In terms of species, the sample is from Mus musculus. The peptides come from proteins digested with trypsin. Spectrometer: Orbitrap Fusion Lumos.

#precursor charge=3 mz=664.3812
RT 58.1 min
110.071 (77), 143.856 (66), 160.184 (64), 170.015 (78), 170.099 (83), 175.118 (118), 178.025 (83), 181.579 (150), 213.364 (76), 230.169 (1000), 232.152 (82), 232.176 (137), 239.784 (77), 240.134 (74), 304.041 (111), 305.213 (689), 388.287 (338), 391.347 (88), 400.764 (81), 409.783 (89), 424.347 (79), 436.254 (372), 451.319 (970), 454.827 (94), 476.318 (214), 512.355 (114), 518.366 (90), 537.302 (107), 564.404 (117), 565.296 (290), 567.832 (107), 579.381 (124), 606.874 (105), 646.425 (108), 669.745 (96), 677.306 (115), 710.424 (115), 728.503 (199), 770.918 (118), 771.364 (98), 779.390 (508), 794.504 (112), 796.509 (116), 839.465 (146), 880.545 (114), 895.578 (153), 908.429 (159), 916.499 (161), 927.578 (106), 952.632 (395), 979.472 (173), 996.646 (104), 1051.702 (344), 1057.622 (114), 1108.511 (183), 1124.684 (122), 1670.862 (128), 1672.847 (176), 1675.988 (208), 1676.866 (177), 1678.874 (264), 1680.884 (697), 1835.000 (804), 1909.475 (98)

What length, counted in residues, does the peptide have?
9 amino acid residues.

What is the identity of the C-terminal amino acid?
Lysine, i.e. K.

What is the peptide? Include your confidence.
(tmtpro)-MEVDEAEK(tmtpro)K(tmtpro)
Conf.: almost certain, 99%

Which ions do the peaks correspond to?
451.319 is y1, 305.213 is intact tag, 779.390 is b4, 436.254 is b1, 565.296 is b2, 1108.511 is b7, 979.472 is b6, 908.429 is b5, 537.302 is a2, 606.874 is y5(2+)

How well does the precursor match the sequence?
Computed m/z 664.3815, giving -0.4 ppm error.